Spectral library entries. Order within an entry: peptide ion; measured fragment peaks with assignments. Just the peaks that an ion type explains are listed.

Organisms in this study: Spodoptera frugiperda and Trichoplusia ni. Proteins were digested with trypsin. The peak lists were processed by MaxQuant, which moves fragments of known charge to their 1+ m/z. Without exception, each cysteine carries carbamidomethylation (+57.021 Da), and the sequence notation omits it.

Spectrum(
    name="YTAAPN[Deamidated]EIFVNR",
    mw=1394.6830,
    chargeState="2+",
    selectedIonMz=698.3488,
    Mz=[989.506,318.145,892.455,777.427,247.108,1131.585,136.076,336.155,265.119,237.123,648.384,535.300,972.491,342.131,971.495,244.131,407.193,175.119,1060.542,1232.636,213.087,530.775,173.092,875.431],
    int=[100,27,21,18,15,13,11,8,6,6,6,5,4,3,3,2,2,2,1,1,1,1,1,1],
    ion=["y8","b3-H2O","y7","y6","b2-H2O","y10","imm Y","b3","b2","a2","y5","y4","y8-H2O 13C","internal PN[Deamidated]E","y8-H2O","internal TAA","b4","y1","y9","y11","internal PN[Deamidated]","y9 2+","internal TA","y7-NH3"]
)
Reliability: 0.99